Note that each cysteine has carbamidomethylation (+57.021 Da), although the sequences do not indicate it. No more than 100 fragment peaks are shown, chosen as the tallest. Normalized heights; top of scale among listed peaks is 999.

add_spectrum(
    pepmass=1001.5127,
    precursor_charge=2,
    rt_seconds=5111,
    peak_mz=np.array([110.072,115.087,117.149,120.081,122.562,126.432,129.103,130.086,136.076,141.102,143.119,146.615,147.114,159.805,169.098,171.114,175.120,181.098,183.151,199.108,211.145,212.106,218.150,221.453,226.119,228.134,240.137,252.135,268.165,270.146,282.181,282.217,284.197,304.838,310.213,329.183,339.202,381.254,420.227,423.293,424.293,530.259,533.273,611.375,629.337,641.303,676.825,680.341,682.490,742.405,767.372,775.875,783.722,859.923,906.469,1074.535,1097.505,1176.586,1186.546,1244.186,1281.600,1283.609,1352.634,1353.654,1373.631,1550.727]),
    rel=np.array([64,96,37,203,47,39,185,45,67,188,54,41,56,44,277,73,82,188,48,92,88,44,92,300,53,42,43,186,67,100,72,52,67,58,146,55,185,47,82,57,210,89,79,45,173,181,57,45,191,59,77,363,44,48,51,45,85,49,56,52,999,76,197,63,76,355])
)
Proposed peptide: LGLPAPTAPSGCLSFWEAK
Assignment confidence: 99%
PTMs: only the fixed ones | Formula: C92H140N22O26S | Monoisotopic mass: 2001.0030 Da | Mass error: +3.9 ppm | Backbone bonds with an ion: 12 of 18 | Species: Homo sapiens | Neutral mass: 2001.011 Da | Residues the ladder does not order: L1-G2, P6-T7, P9-S10, G11-L13, W16-E17
Peak annotations: 147.114 [y1], 218.150 [y2], 533.273 [y4], 680.341 [y5], 767.372 [y6], 1097.505 [y9], 1281.600 [y11], 641.303 [y11++], 1352.634 [y12], 676.825 [y12++], 1550.727 [y14], 775.875 [y14++], 859.923 [y16++], 171.114 [b2], 284.197 [b3], 381.254 [b4], 129.103 [y1-H2O], 130.086 [y1-NH3], 329.183 [y3-H2O], 143.119 [a2], 141.102 [int. PA-CO], 169.098 [int. PA], 181.098 [int. PT-H2O], 183.151 [int. LP-CO], 199.108 [int. PT], 211.145 [int. LP], 252.135 [int. APT-H2O], 268.165 [int. GLP], 270.146 [int. APT], 282.181 [int. LPA], 339.202 [int. GLPA], 120.081 [imm(F)]

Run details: Species of origin: Homo sapiens. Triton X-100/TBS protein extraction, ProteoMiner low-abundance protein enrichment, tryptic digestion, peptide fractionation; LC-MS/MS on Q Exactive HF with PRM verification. The sample: material: liver tissue; method: LC-MS/MS, Q Exactive HF. The experiment used HCD for fragmentation.